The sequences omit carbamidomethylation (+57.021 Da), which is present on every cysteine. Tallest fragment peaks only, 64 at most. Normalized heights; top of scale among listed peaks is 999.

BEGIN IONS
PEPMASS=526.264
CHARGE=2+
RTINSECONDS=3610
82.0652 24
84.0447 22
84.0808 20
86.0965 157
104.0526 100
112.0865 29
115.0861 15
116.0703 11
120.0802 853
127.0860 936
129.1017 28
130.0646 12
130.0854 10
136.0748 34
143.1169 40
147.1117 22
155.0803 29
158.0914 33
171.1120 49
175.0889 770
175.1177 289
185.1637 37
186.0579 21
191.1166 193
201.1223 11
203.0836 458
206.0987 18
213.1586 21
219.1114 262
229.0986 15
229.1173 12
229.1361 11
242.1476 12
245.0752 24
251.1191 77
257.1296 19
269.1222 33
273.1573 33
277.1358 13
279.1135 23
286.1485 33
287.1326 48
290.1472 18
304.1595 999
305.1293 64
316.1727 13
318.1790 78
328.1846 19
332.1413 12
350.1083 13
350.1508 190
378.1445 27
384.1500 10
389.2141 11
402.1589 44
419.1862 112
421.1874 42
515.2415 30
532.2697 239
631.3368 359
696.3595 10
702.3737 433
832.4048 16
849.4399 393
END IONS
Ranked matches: {"AMFAVLDER": "99%"}
Modifications: none
Chemical formula: C46H74N12O14S
Calculated monoisotopic mass: 1050.5168 Da
Intensity explained: 81%
Cleavages seen: 7 of 8
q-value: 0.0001
Organism: Nitrospira moscoviensis
Explained peaks:
84.04 → Imm-E-H2O
86.10 → Imm-L/I
104.05 → Imm-M
112.09 → Imm-R-NH3
120.08 → Imm-F
143.12 → internal AV-CO
158.09 → y1-NH3
171.11 → internal AV
175.09 → a2
175.12 → y1
185.16 → internal VL-CO
191.12 → internal FA-CO
201.12 → internal LD-CO
203.08 → b2
213.16 → internal VL
219.11 → internal FA
229.12 → internal LD
245.08 → internal DE
251.12 → internal MF-CO
279.11 → internal MF
286.15 → y2-H2O
287.13 → y2-NH3
304.16 → y2
316.17 → y5++
318.18 → internal FAV
328.18 → internal VLD
332.14 → b3-H2O
350.15 → b3
402.16 → y3-NH3
419.19 → y3
421.19 → b4
515.24 → y4-NH3
532.27 → y4
631.34 → y5
702.37 → y6
849.44 → y7

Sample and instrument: The sample derives from Nitrospira moscoviensis. Recorded for this sample: run type: fraction series; strain: M-1; genome: NZ_CP011801.1; material: cells; medium: NOB mineral salts medium with nitrite; setting: membrane bioreactor, steady state; extract: soluble protein fraction, high pH reversed-phase fractionated; fraction: high pH fraction 4. Enzyme used for proteolysis: trypsin. The mass spectrometer was Q Exactive.